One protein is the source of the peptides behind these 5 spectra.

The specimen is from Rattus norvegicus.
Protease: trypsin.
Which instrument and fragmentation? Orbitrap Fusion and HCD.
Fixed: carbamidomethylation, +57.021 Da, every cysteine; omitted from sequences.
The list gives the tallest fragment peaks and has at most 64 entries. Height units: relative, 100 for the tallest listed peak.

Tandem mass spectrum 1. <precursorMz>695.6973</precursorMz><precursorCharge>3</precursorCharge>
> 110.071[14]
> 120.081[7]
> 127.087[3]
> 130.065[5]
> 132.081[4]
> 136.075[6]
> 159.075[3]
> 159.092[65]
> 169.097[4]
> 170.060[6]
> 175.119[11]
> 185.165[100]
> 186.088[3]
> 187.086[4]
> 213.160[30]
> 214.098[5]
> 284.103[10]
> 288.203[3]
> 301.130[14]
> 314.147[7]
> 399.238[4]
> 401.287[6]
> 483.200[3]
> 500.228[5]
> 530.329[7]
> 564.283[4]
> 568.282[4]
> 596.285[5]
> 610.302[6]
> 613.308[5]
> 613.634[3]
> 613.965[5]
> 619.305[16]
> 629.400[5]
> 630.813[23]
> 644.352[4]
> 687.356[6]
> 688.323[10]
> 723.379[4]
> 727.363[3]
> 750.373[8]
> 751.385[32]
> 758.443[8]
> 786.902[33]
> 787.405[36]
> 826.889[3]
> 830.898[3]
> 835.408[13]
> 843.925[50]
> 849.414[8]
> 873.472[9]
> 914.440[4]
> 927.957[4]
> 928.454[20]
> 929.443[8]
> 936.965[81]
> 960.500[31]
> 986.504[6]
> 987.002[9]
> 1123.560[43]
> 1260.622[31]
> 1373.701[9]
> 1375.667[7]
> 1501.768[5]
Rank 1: LVWNAGALHYSDEVEIIR - near certain, 99%
Matched peaks: 185.17 = a2 | 936.97 = y16(2+) | 159.09 = immonium W | 843.93 = y15(2+) | 1123.56 = y9 | 787.41 = y14(2+) M+1 | 786.90 = y14(2+) | 751.39 = y13(2+) | 1260.62 = y10 | 960.50 = y8 | 213.16 = b2 | 630.81 = y10(2+) | 928.45 = y16-17(2+) | 301.13 = internal WN | 110.07 = immonium H | 835.41 = y15-17(2+) | 175.12 = y1 | 1373.70 = y11 | 987.00 = y17(2+) M+1 | 873.47 = y7 | 758.44 = y6 | 314.15 = internal NAGA | 530.33 = y4 | 687.36 = y11(2+) | 401.29 = y3 | 136.08 = immonium Y | 986.50 = y17(2+) | 629.40 = y5 | 1501.77 = y13 | 927.96 = y16-18(2+) | 399.24 = b3 | 288.20 = y2 | 186.09 = internal NA

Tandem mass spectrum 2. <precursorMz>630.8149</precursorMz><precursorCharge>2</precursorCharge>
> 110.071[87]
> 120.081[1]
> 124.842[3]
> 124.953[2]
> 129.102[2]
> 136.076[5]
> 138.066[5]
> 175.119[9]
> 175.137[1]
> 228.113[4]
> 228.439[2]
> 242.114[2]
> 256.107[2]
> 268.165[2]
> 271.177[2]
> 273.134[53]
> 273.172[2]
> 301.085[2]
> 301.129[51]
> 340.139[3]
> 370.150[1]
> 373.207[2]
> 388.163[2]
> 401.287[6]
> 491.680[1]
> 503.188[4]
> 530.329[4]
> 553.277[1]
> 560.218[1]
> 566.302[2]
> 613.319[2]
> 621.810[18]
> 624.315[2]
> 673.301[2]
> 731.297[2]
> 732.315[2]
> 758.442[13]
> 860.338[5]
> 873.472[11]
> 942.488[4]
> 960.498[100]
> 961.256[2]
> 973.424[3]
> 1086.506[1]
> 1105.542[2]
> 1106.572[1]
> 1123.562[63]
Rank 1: HYSDEVEIIR - near certain, 99%
Matched peaks: 960.50 = y8 | 110.07 = immonium H | 1123.56 = y9 | 273.13 = a2 | 301.13 = b2 | 621.81 = prec-18(2+) | 758.44 = y6 | 873.47 = y7 | 175.12 = y1 | 401.29 = y3 | 136.08 = immonium Y | 860.34 = b7 | 942.49 = y8-18 | 503.19 = b4 | 530.33 = y4 | 973.42 = b8 | 731.30 = b6 | 1105.54 = y9-18 | 388.16 = b3 | 271.18 = y2-17 | 1086.51 = b9 | 370.15 = b3-18 | 553.28 = y9-18(2+)

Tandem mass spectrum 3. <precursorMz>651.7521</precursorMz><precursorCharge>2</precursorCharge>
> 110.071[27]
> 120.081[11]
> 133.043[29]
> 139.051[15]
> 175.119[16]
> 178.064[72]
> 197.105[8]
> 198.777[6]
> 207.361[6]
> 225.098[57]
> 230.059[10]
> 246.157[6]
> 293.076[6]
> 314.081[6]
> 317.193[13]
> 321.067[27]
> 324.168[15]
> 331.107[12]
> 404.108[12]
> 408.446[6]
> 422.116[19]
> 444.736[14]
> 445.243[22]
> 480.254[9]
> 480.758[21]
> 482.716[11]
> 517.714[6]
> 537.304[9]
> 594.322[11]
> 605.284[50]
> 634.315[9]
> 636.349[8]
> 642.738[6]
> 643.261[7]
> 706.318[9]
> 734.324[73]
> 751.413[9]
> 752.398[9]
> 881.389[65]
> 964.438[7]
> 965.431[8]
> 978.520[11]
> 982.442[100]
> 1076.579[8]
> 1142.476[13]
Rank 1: CCTFECQAAR - near certain, 99%
Matched peaks: 982.44 = y8 | 734.32 = y6 | 881.39 = y7 | 605.28 = y5 | 133.04 = a1 | 321.07 = b2 | 445.24 = y4 | 422.12 = b3 | 175.12 = y1 | 1142.48 = y9 | 317.19 = y3 | 404.11 = b3-18 | 120.08 = immonium F | 482.72 = y8-18(2+) | 965.43 = y8-17 | 964.44 = y8-18 | 246.16 = y2 | 642.74 = prec-18(2+) | 293.08 = a2

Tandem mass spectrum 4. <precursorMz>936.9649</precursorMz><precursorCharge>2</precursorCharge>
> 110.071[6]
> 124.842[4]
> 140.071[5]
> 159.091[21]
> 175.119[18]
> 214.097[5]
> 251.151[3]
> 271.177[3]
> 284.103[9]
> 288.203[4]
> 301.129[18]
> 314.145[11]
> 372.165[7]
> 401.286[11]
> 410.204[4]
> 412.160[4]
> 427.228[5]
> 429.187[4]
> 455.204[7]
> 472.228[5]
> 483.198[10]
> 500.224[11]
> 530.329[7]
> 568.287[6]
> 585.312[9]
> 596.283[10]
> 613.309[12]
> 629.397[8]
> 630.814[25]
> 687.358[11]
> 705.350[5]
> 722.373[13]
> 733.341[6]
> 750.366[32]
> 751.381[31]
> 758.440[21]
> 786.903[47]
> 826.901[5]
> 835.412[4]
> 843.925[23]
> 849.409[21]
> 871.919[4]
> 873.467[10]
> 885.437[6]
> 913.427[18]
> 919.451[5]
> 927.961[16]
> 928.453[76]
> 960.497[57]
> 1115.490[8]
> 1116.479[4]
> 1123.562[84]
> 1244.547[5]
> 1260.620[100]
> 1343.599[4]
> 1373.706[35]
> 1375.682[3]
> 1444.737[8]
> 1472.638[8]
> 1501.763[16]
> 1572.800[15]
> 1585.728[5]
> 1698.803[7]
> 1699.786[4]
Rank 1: WNAGALHYSDEVEIIR - near certain, 99%
Matched peaks: 1260.62 = y10 | 1123.56 = y9 | 928.45 = prec-17(2+) | 960.50 = y8 | 786.90 = y14(2+) | 1373.71 = y11 | 750.37 = b7 | 751.38 = y13(2+) | 630.81 = y10(2+) | 843.93 = y15(2+) | 159.09 = immonium W | 758.44 = y6 | 913.43 = b8 | 301.13 = b2 | 175.12 = y1 | 1501.76 = y13 | 927.96 = prec-18(2+) | 1572.80 = y14 | 722.37 = a7 | 613.31 = b6 | 687.36 = y11(2+) | 500.22 = b5 | 401.29 = y3 | 314.15 = internal NAGA | 596.28 = b6-17 | 483.20 = b5-17 | 873.47 = y7 | 284.10 = b2-17 | 585.31 = a6 | 629.40 = y5 | 1115.49 = b10 | 1472.64 = b13 | 1444.74 = y12 | 530.33 = y4 | 1698.80 = b15 | 372.17 = b3 | 733.34 = b7-17 | 885.44 = a8 | 110.07 = immonium H | 472.23 = a5 | 1585.73 = b14 | 1343.60 = b12 | 288.20 = y2 | 429.19 = b4 | 835.41 = y15-17(2+) | 412.16 = b4-17 | 251.15 = internal LH | 271.18 = y2-17

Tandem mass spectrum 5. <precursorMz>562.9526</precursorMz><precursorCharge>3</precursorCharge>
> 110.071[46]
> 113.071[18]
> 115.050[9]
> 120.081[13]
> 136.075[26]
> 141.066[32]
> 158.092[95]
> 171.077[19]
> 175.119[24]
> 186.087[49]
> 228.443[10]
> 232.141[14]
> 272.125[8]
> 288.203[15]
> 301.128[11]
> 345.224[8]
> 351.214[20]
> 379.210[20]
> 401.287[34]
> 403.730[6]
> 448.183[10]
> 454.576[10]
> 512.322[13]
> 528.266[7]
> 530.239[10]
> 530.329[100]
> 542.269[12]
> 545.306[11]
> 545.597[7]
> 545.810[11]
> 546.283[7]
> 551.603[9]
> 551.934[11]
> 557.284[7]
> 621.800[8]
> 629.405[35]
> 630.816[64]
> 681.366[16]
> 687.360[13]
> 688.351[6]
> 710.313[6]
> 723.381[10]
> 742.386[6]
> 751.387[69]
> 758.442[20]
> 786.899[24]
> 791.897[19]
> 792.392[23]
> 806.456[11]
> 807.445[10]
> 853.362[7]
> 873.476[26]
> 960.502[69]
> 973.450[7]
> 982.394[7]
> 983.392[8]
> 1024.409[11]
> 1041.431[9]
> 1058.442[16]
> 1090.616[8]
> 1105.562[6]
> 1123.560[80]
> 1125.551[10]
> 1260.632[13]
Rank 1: NAGALHYSDEVEIIR - near certain, 99%
Matched peaks: 530.33 = y4 | 158.09 = a2 | 1123.56 = y9 | 751.39 = y13(2+) | 960.50 = y8 | 630.82 = y10(2+) | 186.09 = b2 | 110.07 = immonium H | 629.41 = y5 | 401.29 = y3 | 136.08 = immonium Y | 873.48 = y7 | 175.12 = y1 | 786.90 = y14(2+) | 758.44 = y6 | 379.21 = internal GALH | 1058.44 = b10 | 288.20 = y2 | 1260.63 = y10 | 512.32 = y4-18 | 687.36 = y11(2+) | 301.13 = internal HY | 1041.43 = b10-17 | 621.80 = y10-18(2+) | 557.28 = prec-17(3+) | 546.28 = b6-18 | 742.39 = y13-18(2+) | 1105.56 = y9-18

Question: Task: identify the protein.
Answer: Collagen alpha-1(VI) chain (Col6a1, D3ZUL3).

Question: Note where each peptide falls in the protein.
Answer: LVWNAGALHYSDEVEIIR (92-109), WNAGALHYSDEVEIIR (94-109), NAGALHYSDEVEIIR (95-109), HYSDEVEIIR (100-109), CCTFECQAAR (255-264).

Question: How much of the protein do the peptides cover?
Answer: 3% coverage, from 28 of 1034 residues.